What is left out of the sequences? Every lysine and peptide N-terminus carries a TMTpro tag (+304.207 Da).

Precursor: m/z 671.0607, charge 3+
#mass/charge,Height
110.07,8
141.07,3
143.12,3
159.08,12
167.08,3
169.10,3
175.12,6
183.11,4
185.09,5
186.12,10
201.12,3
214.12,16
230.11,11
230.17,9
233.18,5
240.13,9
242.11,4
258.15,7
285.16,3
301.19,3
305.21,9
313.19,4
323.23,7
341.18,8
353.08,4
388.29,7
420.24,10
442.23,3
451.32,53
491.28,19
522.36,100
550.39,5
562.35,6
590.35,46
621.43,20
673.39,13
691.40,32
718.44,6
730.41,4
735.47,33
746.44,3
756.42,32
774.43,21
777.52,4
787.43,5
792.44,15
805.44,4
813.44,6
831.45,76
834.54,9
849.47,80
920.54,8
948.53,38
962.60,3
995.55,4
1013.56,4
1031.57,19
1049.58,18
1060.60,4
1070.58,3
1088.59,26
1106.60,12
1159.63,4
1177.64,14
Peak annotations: y1 at 451.32, y2 at 522.36, y3 at 621.43, y4 at 735.47, y5 at 834.54, y7 at 962.60, b1 at 420.24, b2 at 491.28, b3 at 590.35, b4 at 691.40, b5 at 792.44, b6 at 849.47, b7 at 948.53, b8 at 1049.58, b9 at 1106.60, b10 at 1177.64, y4-NH3 at 718.44, b4-H2O at 673.39, b5-H2O at 774.43, b6-H2O at 831.45, b8-H2O at 1031.57, b9-H2O at 1088.59, b10-H2O at 1159.63, a3 at 562.35, a7 at 920.54, TG-H2O internal at 141.07, TG internal at 159.08, VT-H2O internal at 183.11, VN-CO internal at 186.12, VT internal at 201.12, VN internal at 214.12, TGA internal at 230.11, TGV-H2O internal at 240.13, TGV internal at 258.15, AVN internal at 285.16, VNV internal at 313.19, tag ion at 305.21
Rank 1: DAVTTGVTGAVNVAK (almost certain)
Elemental formula: C75[13C]14H153N19[15N]4O28; Theoretical neutral mass: 2010.1607 Da; Precursor error: -0.2 ppm; Matched intensity: 83%; Bonds covered: 14 of 14; Source protein: Perilipin-4 (PLIN4, Q96Q06); Residues: 962-976; Organism: Homo sapiens; Measured neutral mass: 2010.160 Da; Stretches of unproven order: none

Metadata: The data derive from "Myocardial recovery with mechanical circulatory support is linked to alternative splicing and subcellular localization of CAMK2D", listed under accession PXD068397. Derived from Homo sapiens. Protease: trypsin. Note that the instrument was Q Exactive HF-X. Multiply charged fragments may be listed at their singly charged m/z, since the data were charge-deconvoluted.